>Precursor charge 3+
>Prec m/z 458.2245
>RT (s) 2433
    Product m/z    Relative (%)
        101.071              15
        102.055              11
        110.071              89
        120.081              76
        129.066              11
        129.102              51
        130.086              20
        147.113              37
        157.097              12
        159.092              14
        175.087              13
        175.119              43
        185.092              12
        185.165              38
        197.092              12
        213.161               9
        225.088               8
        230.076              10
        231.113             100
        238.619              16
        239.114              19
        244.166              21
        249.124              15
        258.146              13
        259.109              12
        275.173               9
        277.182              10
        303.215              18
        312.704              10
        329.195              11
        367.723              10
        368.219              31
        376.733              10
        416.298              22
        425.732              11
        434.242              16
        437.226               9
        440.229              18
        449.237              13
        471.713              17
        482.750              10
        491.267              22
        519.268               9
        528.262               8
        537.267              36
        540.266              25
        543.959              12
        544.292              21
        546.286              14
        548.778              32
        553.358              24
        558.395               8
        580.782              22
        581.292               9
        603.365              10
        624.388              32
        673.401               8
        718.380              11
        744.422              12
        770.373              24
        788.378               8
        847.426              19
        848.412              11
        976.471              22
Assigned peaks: y1+ = 175.119, y2+ = 303.215, y3+ = 416.298, y4+ = 553.358, y4++ = 277.182, y5+ = 624.388, y5++ = 312.704, y6++ = 376.733, y7++ = 434.242, y8++ = 491.267, y9++ = 548.778, y6-NH3++ = 368.219, y7-NH3++ = 425.732, y8-NH3++ = 482.750, y9-NH3++ = 540.266, b2-H2O+ = 259.109, a1+ = 102.055, a2+ = 249.124, immonium Q = 101.071, immonium H = 110.071, immonium F = 120.081
Interpretation: EFDNDQAHIKR
Est. probability: 99%
Modified residues: none; Formula: C58H89N19O20; Mass error: -1.1 ppm; Share of listed intensity explained: 41%; Backbone bonds with an ion: 9 of 10; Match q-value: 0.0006; Protein: Cysteine desulfurase, mitochondrial (NFS1, P25374); Neutral mass: 1371.652 Da

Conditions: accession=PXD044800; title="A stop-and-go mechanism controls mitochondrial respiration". Source species: Saccharomyces cerevisiae. Conditions of this sample: material: mitochondria. Digestion: trypsin. The spectra were recorded on Orbitrap Exploris 480.